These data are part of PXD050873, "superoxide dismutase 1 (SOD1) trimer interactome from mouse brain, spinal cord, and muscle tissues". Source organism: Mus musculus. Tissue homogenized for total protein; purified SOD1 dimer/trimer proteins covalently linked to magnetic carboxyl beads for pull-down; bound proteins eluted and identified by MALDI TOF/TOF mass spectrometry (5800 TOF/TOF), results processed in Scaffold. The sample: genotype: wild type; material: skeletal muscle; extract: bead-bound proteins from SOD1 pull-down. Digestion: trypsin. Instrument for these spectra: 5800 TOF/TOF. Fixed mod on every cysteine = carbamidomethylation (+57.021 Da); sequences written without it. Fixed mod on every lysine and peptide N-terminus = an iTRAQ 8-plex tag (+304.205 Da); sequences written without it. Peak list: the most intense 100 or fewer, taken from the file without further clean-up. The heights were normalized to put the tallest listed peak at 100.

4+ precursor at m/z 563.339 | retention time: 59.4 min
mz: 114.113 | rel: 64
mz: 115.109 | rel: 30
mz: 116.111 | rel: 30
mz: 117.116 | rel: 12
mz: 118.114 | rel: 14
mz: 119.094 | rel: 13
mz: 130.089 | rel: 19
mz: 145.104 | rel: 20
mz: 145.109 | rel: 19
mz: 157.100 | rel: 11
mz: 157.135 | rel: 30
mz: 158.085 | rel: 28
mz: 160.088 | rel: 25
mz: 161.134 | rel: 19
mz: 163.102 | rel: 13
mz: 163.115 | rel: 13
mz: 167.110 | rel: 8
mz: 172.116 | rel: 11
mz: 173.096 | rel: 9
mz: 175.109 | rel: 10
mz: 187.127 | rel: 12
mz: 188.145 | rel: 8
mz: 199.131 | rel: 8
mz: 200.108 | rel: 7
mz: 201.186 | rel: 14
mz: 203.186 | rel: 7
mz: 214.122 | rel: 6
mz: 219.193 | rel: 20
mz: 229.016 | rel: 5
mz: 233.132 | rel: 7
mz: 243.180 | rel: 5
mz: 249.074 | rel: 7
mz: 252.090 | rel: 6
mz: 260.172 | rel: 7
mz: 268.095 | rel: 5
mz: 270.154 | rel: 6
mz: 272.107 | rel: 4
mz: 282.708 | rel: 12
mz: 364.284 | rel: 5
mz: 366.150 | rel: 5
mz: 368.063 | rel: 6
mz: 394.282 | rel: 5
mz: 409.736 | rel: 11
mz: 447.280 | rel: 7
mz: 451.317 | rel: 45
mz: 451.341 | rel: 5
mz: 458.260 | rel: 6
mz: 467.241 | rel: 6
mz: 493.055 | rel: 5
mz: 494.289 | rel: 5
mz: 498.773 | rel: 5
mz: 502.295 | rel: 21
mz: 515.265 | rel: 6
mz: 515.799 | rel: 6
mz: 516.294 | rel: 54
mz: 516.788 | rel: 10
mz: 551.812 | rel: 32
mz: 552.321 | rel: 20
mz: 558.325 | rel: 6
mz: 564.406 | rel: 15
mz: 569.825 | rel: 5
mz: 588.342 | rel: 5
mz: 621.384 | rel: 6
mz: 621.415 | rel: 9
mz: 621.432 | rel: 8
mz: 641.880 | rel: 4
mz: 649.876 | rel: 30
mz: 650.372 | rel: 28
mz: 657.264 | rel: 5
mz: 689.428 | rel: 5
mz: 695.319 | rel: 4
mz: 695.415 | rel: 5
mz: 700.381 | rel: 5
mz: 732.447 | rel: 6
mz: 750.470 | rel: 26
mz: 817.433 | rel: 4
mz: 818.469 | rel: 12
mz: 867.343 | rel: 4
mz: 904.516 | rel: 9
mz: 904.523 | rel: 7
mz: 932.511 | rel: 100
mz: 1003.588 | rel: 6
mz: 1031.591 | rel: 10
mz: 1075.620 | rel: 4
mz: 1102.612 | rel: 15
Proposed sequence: REVENVAITALEGLK (prob. 0.99)
Mods: only the fixed ones
Calculated monoisotopic mass: 2249.3205 Da
Cleavages seen: 9 of 14
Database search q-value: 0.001
Residues whose order the peaks leave open: R1-V3, I8-L11
Identified fragments:
ion	m/z
tag reporter	114.11
tag reporter	115.11
tag reporter	116.11
tag reporter	117.12
tag reporter	118.11
y2^2+	282.71
b4^2+	409.74
y1	451.32
b6^2+	516.29
b7^2+	551.81
y3	621.42
b9-18^2+	649.88
b3	689.43
y4-18	732.45
y4	750.47
b4	818.47
a5	904.52
b5	932.51
a6	1003.59
b6	1031.59
b7	1102.61